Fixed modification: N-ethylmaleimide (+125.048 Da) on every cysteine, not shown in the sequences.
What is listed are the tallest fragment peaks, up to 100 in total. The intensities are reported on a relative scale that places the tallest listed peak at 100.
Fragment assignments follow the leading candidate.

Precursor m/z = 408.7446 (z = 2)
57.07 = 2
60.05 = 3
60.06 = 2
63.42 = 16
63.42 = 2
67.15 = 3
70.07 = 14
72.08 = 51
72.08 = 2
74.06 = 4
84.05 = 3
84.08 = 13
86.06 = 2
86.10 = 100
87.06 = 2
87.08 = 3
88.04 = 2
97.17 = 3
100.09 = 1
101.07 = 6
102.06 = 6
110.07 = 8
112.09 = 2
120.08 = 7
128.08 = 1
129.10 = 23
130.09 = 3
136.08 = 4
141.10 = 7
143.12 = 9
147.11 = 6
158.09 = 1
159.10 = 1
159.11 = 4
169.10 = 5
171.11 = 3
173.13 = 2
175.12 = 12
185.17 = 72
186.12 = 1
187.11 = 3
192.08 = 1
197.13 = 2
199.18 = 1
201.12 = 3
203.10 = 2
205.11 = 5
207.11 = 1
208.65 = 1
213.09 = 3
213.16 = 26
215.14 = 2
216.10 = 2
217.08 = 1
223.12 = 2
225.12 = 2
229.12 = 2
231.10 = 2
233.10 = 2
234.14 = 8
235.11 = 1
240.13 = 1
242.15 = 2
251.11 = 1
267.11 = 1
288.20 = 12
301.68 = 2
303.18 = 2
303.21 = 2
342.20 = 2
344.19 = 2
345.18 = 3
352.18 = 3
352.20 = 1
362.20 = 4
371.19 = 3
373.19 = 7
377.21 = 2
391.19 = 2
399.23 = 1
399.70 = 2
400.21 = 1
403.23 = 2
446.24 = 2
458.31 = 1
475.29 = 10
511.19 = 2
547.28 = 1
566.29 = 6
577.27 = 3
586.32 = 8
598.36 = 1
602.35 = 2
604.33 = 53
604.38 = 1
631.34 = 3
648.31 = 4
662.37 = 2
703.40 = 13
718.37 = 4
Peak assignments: 147.11 y1 +K; 234.14 y2 +S; 362.20 y3 +Q; 475.29 y4 +L; 604.33 y5 +E; 703.40 y6 +V; 352.20 y6++; 213.16 b2 +LV; 342.20 b3 +E; 129.10 y1-H2O; 130.09 y1-NH3; 344.19 y3-H2O; 345.18 y3-NH3; 586.32 y5-H2O; 185.17 a2; 201.12 internal VE-CO; 216.10 internal QS; 229.12 internal VE; 242.15 internal LQ; 371.19 internal ELQ; 60.05 immonium S; 72.08 immonium V; 84.05 immonium E-H2O; 84.08 immonium K-NH3; 86.10 immonium L/I; 101.07 immonium Q; 102.06 immonium E
What it could be:
#1 LVELQSK (0.99)
PTMs: none; Calculated mass: 815.4753 Da; Precursor mass error: -0.8 ppm; Organism: Drosophila melanogaster; Precursor neutral mass: 815.475 Da; Residues whose order the peaks leave open: none
Apparently also in the isolation window: APAWTDR (2+, m/z 408.70): 169.10 b2; 175.12 y1; 240.13 b3; 391.19 y3; 577.27 y4; 648.31 y5

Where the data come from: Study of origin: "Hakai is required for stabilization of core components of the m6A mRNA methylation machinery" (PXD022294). The sample was prepared from Drosophila melanogaster. Protease: trypsin. Spectra were recorded on Q Exactive Plus using HCD fragmentation.